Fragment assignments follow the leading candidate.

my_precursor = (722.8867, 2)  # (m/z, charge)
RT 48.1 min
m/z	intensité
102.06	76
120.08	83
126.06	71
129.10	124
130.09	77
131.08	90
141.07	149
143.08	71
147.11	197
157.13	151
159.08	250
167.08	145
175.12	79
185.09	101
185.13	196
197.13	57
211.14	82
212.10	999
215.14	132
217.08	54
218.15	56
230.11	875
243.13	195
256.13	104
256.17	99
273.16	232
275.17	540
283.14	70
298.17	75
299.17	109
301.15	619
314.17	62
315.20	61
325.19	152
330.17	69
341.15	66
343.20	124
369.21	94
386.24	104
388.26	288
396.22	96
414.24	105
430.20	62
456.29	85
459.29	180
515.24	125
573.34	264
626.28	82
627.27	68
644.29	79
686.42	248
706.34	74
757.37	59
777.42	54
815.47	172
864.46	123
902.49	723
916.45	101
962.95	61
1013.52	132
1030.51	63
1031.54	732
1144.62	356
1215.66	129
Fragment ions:
  102.06 imm(E)
  129.10 y1-H2O
  130.09 y1-NH3
  131.08 a2
  141.07 b2-H2O
  143.08 int AA
  147.11 y1
  157.13 int AL-CO
  159.08 b2
  185.13 int AL
  212.10 b3-H2O
  215.14 int LE-CO
  217.08 int ES
  218.15 y2
  230.11 b3
  243.13 int LE
  256.17 int AAL
  273.16 a4
  275.17 y3
  283.14 b4-H2O
  299.17 int LNA
  301.15 b4
  314.17 int ALE
  330.17 int LES
  343.20 int SAAL
  386.24 a5
  388.26 y4
  396.22 b5-H2O
  414.24 b5
  459.29 y5
  573.34 y6
  686.42 y7
  815.47 y8
  902.49 y9
  1013.52 y10-H2O
  1031.54 y10
  1144.62 y11
  1215.66 y12
Proposed peptides:
* ASAALESELNAIGAK, confident
Mods: none; Chemical formula: C61H105N17O23; Monoisotopic mass: 1443.7569 Da; Precursor mass error: +1.3 ppm

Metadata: Enzymatic digestion was performed using trypsin. Frag. method: HCD.